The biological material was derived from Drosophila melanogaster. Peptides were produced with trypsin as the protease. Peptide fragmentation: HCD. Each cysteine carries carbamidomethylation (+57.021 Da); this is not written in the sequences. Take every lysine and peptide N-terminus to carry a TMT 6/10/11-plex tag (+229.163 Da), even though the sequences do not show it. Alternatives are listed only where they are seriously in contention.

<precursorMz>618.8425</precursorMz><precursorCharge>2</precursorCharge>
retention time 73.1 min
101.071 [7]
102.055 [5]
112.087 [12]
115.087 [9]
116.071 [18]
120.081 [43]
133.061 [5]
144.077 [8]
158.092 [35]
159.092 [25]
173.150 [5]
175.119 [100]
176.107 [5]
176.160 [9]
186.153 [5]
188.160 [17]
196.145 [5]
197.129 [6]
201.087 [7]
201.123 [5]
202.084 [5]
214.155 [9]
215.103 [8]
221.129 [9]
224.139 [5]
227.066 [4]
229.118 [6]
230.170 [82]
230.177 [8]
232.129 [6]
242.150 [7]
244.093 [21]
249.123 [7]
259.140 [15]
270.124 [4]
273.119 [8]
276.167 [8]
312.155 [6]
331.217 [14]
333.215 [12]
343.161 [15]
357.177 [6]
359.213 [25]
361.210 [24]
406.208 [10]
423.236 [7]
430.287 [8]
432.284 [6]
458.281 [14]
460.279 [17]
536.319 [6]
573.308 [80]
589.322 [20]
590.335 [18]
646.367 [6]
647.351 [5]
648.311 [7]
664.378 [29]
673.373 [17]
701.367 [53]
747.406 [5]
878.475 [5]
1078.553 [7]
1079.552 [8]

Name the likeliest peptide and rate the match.
EVDQIFTR
How sure: near certain, 99%
Also possible: -

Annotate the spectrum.
175.12 y1, 276.17 y2, 423.24 y3, 536.32 y4, 664.38 y5, 878.48 y7, 359.21 b1, 458.28 b2, 573.31 b3, 701.37 b4, 158.09 y1-17, 259.14 y2-17, 406.21 y3-17, 646.37 y5-18, 647.35 y5-17, 331.22 a1, 430.29 a2, 673.37 a4, 214.16 internal QI-28, 215.10 internal VD, 221.13 internal FT-28, 242.15 internal QI, 244.09 internal DQ, 249.12 internal FT, 343.16 internal VDQ, 357.18 internal DQI, 101.07 Q immonium, 102.06 E immonium, 112.09 R-17 immonium, 120.08 F immonium, 230.17 tag ion

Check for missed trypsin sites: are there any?
There are none.

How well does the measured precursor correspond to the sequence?
The calculated m/z equals 618.8429; accordingly, the error equals -0.7 ppm.